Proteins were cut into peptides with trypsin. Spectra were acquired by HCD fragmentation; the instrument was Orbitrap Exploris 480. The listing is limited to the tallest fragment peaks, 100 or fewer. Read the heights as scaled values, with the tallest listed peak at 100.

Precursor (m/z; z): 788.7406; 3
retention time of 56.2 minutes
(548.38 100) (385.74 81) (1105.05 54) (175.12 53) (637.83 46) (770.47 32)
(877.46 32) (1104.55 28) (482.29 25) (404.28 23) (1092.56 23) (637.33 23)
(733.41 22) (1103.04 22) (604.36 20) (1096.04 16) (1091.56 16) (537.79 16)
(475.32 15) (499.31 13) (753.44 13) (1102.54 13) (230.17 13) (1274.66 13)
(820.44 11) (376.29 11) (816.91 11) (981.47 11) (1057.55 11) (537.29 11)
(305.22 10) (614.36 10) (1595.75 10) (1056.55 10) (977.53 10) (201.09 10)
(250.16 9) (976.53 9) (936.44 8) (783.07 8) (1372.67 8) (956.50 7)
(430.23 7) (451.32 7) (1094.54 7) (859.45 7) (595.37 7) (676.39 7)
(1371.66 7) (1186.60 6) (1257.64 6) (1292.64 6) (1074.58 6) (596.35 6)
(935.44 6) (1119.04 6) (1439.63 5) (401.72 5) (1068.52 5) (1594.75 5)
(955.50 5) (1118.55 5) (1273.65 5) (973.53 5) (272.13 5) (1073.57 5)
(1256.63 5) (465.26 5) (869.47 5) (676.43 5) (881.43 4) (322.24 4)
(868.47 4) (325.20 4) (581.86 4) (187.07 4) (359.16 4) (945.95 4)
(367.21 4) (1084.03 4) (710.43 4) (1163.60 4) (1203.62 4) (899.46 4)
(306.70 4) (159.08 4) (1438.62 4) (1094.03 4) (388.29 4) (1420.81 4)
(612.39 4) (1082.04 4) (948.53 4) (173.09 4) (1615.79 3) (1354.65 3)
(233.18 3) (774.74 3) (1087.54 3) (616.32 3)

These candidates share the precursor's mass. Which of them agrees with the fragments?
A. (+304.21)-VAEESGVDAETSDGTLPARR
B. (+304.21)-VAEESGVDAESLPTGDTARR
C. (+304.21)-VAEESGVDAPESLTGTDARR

Candidate A. Matched b and y ions by option: 20 for A, 13 for B and 11 for C.

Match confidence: high, 99%
Annotation: y7 2+ (385.74), y1 (175.12), y7 (770.47), b6 (877.46), y4-NH3 (482.29), b1 (404.28), y12 2+ (637.33), b4 (733.41), b3 (604.36), b8 (1091.56), b2 (475.32), y4 (499.31), y7-NH3 (753.44), b5 (820.44), a1 (376.29), y10-NH3 13C (1057.55), y10 2+ (537.29), whole tag (305.22), y10-NH3 (1056.55), b7 13C (977.53), internal AE (201.09), y4 2+ (250.16), b7 (976.53), y18-H2O 2+ (936.44), y13-NH3 13C (1372.67), b6-H2O (859.45), y5-NH3 (595.37), y13-NH3 (1371.66), y12-NH3 13C (1257.64), y10 13C (1074.58), b13 (1594.75), y9-NH3 (955.50), y12 (1273.65), internal GVD (272.13), y10 (1073.57), y12-NH3 (1256.63), y8-NH3 13C (869.47), y8-NH3 (868.47), internal PAR (325.20), internal DA (187.07), internal SGVD (359.16), y5 2+ (306.70), internal GT (159.08), y5 (612.39), a7 (948.53), internal AE-CO (173.09)